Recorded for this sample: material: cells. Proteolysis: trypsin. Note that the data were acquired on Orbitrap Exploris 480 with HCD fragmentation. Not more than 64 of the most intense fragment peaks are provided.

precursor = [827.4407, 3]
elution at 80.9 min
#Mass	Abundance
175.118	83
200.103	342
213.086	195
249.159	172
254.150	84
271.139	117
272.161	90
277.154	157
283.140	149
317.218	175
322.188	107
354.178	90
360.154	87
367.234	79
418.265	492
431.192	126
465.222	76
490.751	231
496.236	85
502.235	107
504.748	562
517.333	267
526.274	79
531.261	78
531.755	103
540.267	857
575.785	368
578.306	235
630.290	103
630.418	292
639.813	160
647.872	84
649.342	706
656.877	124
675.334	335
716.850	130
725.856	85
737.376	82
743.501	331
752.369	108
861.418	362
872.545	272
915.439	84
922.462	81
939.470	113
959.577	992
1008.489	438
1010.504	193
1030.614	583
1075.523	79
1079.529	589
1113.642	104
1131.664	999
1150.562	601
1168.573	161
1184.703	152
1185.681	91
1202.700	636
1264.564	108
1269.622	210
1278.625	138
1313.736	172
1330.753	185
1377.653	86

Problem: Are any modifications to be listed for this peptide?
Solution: None to report.

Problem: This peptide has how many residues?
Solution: 24 residues long.

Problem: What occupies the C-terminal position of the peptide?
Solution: The residue is lysine (K).

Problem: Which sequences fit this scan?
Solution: {"AIHQQAPDFAAQATASEILVTGIK": "99%"}

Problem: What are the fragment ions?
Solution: 1131.664 y11, 959.577 y9, 540.267 b10^2, 649.342 b6, 1202.700 y12, 1150.562 b11, 1079.529 b10, 1030.614 y10, 504.748 b9^2, 418.265 y4, 1008.489 b9, 575.785 b11^2, 861.418 b8, 200.103 QA internal, 675.334 b13^2, 743.501 y7, 630.418 y6, 872.545 y8, 517.333 y5, 578.306 b5, 213.086 PD internal, 1330.753 y13, 317.218 y3, 1313.736 y13-NH3, 639.813 b12^2, 1278.625 b12, 716.850 b14-H2O^2, 431.192 APDF internal, 656.877 y13-H2O^2, 271.139 AAQ internal, 752.369 b15-H2O^2, 322.188 b3, 1113.642 y11-H2O, 630.290 PDFAAQ internal, 531.755 b10-NH3^2, 1185.681 y12-NH3, 272.161 TGI internal, 360.154 PDF internal, 725.856 b14^2, 496.236 b9-NH3^2, 254.150 TGI-H2O internal, 531.261 b10-H2O^2, 465.222 HQQA internal

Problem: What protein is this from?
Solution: ATP synthase subunit beta (atpD, A1B8P0), residues 110 to 133.

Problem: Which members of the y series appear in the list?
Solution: y3, y4, y5, y6, y7, y8, y9, y10, y11, y12 and y13.

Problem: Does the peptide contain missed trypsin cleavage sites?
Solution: No.